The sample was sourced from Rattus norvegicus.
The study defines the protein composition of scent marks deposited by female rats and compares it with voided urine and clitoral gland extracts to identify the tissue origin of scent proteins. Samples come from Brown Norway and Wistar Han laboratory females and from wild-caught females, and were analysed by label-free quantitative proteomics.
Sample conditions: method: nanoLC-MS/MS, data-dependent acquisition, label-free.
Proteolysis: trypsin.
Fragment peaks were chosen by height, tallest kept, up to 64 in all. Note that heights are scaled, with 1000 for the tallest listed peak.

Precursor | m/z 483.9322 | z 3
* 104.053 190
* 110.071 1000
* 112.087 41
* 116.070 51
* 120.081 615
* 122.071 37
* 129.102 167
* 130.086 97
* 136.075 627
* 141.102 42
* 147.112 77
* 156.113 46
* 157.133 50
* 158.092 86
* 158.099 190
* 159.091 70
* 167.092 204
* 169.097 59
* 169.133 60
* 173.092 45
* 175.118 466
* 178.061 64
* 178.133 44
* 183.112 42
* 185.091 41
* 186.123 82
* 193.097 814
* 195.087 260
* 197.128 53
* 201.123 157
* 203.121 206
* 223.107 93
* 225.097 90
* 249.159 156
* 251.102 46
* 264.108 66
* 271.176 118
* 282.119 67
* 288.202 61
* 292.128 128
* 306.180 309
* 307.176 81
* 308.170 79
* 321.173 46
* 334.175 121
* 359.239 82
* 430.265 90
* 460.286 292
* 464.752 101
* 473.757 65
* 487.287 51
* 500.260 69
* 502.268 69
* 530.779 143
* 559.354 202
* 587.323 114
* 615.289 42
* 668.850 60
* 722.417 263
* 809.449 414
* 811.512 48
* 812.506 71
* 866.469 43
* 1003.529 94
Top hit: [Carbamidomethyl]-LYLGHSYVTAIR 45%; or LYLGH[Carbamidomethyl]SYVTAIR 25%
Positional isomers that this scan does not fully resolve.
Explained peaks, assuming the first:
y1: 175.118
y2: 288.202
y3: 359.239
y4: 460.286
y5: 559.354
y6: 722.417
y7: 809.449
y8++: 473.757
y9: 1003.529
y9++: 502.268
b2: 334.175
b5++: 321.173
y1-NH3: 158.092
y2-NH3: 271.176
y8-H2O++: 464.752
a2: 306.180
int GH-CO: 167.092
int TA: 173.092
int VT-H2O: 183.112
int GH: 195.087
int VT: 201.123
int SY-CO: 223.107
int HS: 225.097
int SY: 251.102
int GHS-H2O: 264.108
int GHS: 282.119
int LGH: 308.170
imm H: 110.071
imm R-NH3: 112.087
imm Y: 136.075